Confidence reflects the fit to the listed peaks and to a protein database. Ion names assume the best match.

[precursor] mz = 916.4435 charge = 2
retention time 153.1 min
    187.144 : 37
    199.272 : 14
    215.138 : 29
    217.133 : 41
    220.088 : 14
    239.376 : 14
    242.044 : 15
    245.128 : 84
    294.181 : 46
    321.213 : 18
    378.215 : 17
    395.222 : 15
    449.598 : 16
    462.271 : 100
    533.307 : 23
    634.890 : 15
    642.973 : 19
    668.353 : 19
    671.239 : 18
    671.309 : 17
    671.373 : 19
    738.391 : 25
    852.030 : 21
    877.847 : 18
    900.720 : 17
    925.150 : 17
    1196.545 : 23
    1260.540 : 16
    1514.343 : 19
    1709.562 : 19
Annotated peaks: 294.181 [y2 +FK], 462.271 [y4 +PA], 533.307 [y5 +A], 1260.540 [y12], 215.138 [b2 +LT], 1196.545 [y12-CH4SO], 187.144 [a2]
What it could be:
- LTPFISSM[+15.9949]GSMMAPAFK, 50%
- LTPFISSMGSM[+15.9949]MAPAFK, 20%
- LTPFISSMGSMM[+15.9949]APAFK, 15%
The doubt is over which residue is modified.
Species: Chlorobaculum tepidum

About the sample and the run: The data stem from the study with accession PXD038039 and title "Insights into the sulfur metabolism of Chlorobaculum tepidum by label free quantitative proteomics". Sample organism: Chlorobaculum tepidum TLS. Conditions of this sample: material: whole cell lysate; time: 40 hours post incubation. The digestion used trypsin. Method used for fragmentation: HCD.